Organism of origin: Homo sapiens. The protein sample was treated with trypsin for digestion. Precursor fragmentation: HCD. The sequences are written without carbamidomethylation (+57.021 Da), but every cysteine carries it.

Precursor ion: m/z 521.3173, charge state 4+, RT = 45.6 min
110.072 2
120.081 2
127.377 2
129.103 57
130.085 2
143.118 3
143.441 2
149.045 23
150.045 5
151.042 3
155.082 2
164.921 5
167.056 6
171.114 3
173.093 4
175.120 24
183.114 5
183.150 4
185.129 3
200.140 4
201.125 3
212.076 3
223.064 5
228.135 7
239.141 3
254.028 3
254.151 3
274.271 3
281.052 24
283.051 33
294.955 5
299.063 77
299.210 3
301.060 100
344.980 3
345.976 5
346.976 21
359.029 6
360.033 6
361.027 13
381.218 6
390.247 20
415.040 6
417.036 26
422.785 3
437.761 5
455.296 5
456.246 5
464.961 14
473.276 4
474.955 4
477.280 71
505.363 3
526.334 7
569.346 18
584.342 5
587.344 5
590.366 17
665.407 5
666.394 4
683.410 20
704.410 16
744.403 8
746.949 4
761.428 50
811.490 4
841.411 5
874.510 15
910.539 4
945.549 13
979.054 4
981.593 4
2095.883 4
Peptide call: KVADGLVKVQVALGNISSKR, confident
Matched intensity: 36%; Cleavages seen: 11 of 19; Observed mass: 2081.240 Da; Stretches of unproven order: K1-A3, D4-L6, K8-V11, S18-K19
Peak identities:
175.120,y1
390.247,y3
477.280,y4
239.141,y4^2
590.366,y5
704.410,y6
761.428,y7
381.218,y7^2
874.510,y8
437.761,y8^2
945.549,y9
473.276,y9^2
299.210,b3
584.342,b6
683.410,b7
569.346,b11^2
746.949,b15^2
744.403,y7-NH3
665.407,b7-H2O
666.394,b7-NH3
455.296,int VKVQ